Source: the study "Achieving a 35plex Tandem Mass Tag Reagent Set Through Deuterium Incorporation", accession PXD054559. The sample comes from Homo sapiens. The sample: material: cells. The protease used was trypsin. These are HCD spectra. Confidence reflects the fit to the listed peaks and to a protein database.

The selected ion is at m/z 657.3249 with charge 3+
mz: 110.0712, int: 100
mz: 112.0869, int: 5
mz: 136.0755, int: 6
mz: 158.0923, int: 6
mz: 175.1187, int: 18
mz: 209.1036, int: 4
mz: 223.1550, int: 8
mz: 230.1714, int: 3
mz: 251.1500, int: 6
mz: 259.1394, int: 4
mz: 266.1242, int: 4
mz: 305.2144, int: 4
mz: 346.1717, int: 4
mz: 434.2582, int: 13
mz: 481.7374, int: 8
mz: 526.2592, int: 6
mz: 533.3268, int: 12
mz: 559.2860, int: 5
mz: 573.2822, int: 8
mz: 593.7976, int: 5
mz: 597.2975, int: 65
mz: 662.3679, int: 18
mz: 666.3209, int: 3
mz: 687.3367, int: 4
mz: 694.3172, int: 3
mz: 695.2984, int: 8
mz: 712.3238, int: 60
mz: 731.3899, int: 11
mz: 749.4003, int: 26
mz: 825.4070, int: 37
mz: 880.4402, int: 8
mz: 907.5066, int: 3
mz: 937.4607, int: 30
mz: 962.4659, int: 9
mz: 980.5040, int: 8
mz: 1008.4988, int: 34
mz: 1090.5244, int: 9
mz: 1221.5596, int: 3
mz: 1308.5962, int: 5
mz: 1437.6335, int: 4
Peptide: [TMTpro]-EVESMGAHLN[Deamidated]AYSTR
Confidence: secure, 99%
Modified residues: a TMTpro tag on the N-terminus and deamidation on N10; Chemical formula: C77[13C]7H133N21[15N]2O29S; Theoretical neutral mass: 1968.9536 Da; Mass error: -0.4 ppm; Explained intensity: 97%; Bond coverage: 12 of 14; From protein: Cytochrome b-c1 complex subunit 1, mitochondrial (UQCRC1, P31930); Residues: 112-126
Fragment ions:
- H immonium, 110.0712
- R-NH3 immonium, 112.0869
- Y immonium, 136.0755
- y1-NH3+, 158.0923
- y1+, 175.1187
- internal AH, 209.1036
- internal HL-CO, 223.1550
- internal HL, 251.1500
- y2-NH3+, 259.1394
- internal GAH, 266.1242
- tag ion, 305.2144
- y3-NH3+, 346.1717
- b1+, 434.2582
- y8++, 481.7374
- y4+, 526.2592
- b2+, 533.3268
- b8++, 573.2822
- y5+, 597.2975
- b3+, 662.3679
- b10++, 687.3367
- y6-H2O+, 694.3172
- y6-NH3+, 695.2984
- y6+, 712.3238
- b4-H2O+, 731.3899
- b4+, 749.4003
- y7+, 825.4070
- b5+, 880.4402
- b6+, 937.4607
- y8+, 962.4659
- a7+, 980.5040
- b7+, 1008.4988
- y10+, 1090.5244
- y11+, 1221.5596
- y12+, 1308.5962
- y13+, 1437.6335